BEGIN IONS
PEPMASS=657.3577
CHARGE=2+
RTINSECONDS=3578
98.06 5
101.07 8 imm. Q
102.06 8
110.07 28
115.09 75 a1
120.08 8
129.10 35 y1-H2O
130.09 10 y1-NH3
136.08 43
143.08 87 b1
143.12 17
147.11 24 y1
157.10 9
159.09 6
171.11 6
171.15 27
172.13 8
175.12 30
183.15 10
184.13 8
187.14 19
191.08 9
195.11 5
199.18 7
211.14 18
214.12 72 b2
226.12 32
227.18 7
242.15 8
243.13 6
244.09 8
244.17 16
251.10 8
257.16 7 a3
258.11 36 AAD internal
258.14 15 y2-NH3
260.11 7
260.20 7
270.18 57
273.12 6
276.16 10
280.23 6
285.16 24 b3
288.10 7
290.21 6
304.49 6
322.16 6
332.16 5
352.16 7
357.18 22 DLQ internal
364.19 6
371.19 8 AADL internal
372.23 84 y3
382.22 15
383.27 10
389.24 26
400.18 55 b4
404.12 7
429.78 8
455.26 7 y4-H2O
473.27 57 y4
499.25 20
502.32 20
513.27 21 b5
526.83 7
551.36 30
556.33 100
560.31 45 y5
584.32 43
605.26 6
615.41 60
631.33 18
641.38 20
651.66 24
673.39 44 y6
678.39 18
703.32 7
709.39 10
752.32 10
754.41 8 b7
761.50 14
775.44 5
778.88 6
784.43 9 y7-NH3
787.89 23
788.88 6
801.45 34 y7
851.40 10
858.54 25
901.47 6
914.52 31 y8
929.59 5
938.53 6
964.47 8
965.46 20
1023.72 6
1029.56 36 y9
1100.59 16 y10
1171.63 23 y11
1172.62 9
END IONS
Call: (+43.01)-VAADLQLSTPQK (confidence 0.99)
Chemical formula: C56H96N16O20
Theoretical neutral mass: 1312.6987 Da
Error: +1.6 ppm
Taxon: Homo sapiens

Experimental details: The sample originates from Homo sapiens. The sample: strain: U2OS; treatment: hydroxyurea; time: 2 h; extract: His10-SUMO-2 conjugate purification (denaturing). Peptides were generated by digestion with trypsin. Fragmentation used: HCD.